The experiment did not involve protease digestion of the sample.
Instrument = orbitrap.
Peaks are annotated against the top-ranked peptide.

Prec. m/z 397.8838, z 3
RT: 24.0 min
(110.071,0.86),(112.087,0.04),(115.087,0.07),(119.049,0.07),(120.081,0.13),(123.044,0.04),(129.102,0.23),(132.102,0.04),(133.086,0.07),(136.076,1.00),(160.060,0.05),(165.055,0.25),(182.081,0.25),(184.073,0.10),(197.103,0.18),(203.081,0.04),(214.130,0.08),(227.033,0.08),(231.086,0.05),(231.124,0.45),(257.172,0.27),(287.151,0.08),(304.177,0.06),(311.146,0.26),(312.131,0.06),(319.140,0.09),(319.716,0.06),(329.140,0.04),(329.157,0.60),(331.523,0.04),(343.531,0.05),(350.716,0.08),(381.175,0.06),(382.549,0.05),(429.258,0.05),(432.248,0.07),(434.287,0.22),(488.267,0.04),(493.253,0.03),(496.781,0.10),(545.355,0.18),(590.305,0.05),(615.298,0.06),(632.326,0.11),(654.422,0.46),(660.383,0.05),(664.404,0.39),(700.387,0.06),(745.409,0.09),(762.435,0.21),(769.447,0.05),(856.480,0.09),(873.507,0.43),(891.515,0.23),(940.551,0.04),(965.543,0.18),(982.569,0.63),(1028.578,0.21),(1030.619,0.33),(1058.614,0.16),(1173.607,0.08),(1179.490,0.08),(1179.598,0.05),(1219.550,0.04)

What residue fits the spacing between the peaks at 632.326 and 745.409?
The gap equals 113.083 and corresponds to leucine or isoleucine (L/I), which has a residue mass of 113.084.

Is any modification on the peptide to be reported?
No, none to report.

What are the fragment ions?
immonium Y = 136.076, immonium H = 110.071, b3+ = 329.157, b7+ = 873.507, b3-H2O+ = 311.146, y1+ = 182.081, int. FRIK = 545.355, b2-NH3+ = 197.103, immonium F = 120.081, b5+ = 632.326, b8-H2O++ = 496.781, b6+ = 745.409, y2+ = 319.140, b7-NH3+ = 856.480, b2+ = 214.130, y6++ = 432.248, int. FR = 304.177, b5-NH3+ = 615.298, b3-NH3+ = 312.131, immonium R-NH3 = 112.087

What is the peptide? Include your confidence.
GRDFRIKHY
Match probability: 99%